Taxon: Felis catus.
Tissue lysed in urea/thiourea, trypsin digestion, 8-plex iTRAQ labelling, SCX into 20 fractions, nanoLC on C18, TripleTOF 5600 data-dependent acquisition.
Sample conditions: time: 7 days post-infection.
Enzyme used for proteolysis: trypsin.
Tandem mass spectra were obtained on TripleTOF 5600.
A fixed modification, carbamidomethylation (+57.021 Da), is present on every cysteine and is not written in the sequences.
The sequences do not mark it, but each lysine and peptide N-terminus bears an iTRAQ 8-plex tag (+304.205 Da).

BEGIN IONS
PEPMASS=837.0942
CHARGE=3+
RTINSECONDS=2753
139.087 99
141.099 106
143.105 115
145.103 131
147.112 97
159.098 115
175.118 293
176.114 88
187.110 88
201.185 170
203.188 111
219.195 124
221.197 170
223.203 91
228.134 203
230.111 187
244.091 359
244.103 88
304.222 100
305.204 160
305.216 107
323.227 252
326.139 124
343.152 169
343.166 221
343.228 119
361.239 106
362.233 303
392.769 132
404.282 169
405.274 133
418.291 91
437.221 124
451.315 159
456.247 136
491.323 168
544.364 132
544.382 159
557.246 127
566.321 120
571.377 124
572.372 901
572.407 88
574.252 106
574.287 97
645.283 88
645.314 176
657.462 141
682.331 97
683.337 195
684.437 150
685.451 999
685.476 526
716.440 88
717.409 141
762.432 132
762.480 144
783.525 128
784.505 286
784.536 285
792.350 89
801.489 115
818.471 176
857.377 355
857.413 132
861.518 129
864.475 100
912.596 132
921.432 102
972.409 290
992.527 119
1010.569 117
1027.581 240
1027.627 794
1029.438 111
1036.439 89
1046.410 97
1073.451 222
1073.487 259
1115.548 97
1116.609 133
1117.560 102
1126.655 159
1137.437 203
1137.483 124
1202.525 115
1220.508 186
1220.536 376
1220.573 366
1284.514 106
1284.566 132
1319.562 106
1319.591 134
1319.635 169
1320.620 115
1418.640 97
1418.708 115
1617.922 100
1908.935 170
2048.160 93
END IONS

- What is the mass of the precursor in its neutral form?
  From (m/z − 1.00728) × 3 we get 2508.261 Da.

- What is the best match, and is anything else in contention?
  - GPLLVQDVVFTDEM(ox)AHFDR [99%]

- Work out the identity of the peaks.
  175.118 = y1 | 305.216 = whole tag | 343.166 = int VQD | 362.233 = b1 | 437.221 = y3 | 456.247 = int LVQD | 544.382 = a3 | 557.246 = y4-NH3 | 572.372 = b3 | 574.287 = y4 | 645.314 = y5 | 657.462 = a4 | 685.451 = b4 | 784.536 = b5 | 792.350 = y6 | 912.596 = b6 | 1010.569 = b7-NH3 | 1027.627 = b7 | 1036.439 = y8 | 1126.655 = b8 | 1137.483 = y9 | 1220.536 = y10-CH4SO | 1284.514 = y10

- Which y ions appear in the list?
  y1, y3, y4, y5, y6, y8, y9 and y10.

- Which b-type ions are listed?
  b1, b3, b4, b5, b6, b7 and b8.

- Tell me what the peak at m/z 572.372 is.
  The peak at m/z 572.372 is the ion b3, which here means the first 3 residues (GPL), charge 1+.

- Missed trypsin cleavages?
  Missed cleavages: none.